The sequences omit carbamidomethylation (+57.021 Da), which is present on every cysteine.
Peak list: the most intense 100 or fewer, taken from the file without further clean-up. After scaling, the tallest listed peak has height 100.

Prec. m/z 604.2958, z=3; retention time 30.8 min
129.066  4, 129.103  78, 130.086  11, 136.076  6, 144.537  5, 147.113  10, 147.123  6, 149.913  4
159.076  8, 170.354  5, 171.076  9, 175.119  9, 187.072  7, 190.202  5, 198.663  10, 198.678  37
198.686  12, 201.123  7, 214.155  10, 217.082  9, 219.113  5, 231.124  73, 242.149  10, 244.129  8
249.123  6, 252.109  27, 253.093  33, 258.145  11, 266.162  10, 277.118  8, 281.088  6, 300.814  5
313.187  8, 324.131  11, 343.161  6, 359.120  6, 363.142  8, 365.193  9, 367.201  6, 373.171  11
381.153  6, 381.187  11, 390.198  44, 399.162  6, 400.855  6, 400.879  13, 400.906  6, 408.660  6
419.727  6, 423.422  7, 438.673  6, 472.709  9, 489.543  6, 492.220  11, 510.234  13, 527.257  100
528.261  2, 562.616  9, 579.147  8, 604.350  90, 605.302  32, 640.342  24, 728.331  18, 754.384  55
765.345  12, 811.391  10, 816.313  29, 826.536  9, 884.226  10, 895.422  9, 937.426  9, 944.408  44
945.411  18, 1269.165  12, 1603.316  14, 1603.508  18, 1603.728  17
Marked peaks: 147.113: y(1), 390.198: y(3), 527.257: y(4), 640.342: y(5), 754.384: y(6), 266.162: b(2), 381.187: b(3), 728.331: b(6), 944.408: b(8), 472.709: b(8)²⁺, 129.103: y(1)-H2O, 130.086: y(1)-NH3, 258.145: y(2)-H2O, 373.171: y(3)-NH3, 510.234: y(4)-NH3, 324.131: internal-HDA, 343.161: internal-DLN, 363.142: internal-HNE-H2O, 365.193: internal-NIH, 381.153: internal-HNE, 528.261: y(4) iso1, 945.411: b(8) iso1
Call: KHDAFETDLNIHNEK [0.99]
PTMs: none
Calculated mass: 1809.8646 Da
Mass error: +0.5 ppm
Explained intensity: 41%
Bonds covered: 9 of 14
Protein's organism: Schistosoma mansoni
Measured neutral mass: 1809.866 Da

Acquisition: The biological source of the sample is Schistosoma mansoni. Recorded for this sample: material: esophageal fragment; time: adult, 45 days after mouse infection. The protease here was trypsin.